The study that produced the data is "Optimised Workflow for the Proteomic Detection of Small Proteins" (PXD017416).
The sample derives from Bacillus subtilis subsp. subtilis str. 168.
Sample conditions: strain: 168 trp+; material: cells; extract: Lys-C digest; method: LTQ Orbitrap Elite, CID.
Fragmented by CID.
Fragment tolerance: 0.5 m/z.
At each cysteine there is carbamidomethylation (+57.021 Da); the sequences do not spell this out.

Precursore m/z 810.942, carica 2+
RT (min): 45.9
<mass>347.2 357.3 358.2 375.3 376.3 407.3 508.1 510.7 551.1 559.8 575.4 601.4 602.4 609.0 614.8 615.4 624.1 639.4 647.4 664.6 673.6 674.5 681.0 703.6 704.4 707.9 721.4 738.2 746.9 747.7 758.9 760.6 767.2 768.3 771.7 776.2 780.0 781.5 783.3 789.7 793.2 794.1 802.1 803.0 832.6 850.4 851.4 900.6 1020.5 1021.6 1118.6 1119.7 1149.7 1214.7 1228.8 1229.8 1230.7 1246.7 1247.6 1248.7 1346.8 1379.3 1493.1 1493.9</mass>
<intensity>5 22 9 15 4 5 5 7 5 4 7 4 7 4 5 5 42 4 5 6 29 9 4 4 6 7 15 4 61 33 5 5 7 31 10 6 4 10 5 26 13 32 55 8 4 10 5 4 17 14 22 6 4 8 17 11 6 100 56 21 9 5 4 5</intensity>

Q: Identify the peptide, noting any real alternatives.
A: KFVPEGIEGRTPYK (firm)

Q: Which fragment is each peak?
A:
- a3, 347.2
- b3-18, 357.3
- b3, 375.3
- b3 M+1, 376.3
- y3, 407.3
- y9(2+), 510.7
- y10(2+), 575.4
- b5, 601.4
- y11(2+), 624.1
- y12(2+), 673.6
- y6-17, 704.4
- y6, 721.4
- y13(2+), 746.9
- prec-18(2+), 802.1
- y7-18, 832.6
- y7, 850.4
- y7 M+1, 851.4
- b8, 900.6
- y9, 1020.5
- y9 M+1, 1021.6
- y10, 1149.7
- b11, 1214.7
- y11, 1246.7
- y11 M+1, 1247.6

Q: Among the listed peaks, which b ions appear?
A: b3, b5, b8 and b11.

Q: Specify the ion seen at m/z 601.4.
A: The peak at m/z 601.4 belongs to b5, i.e. the first 5 residues (KFVPE), charge 1+.

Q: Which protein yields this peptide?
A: Inosine-5'-monophosphate dehydrogenase (guaB, P21879), residues 412 to 425.

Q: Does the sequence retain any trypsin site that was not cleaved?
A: n = 2; after K1 and R10.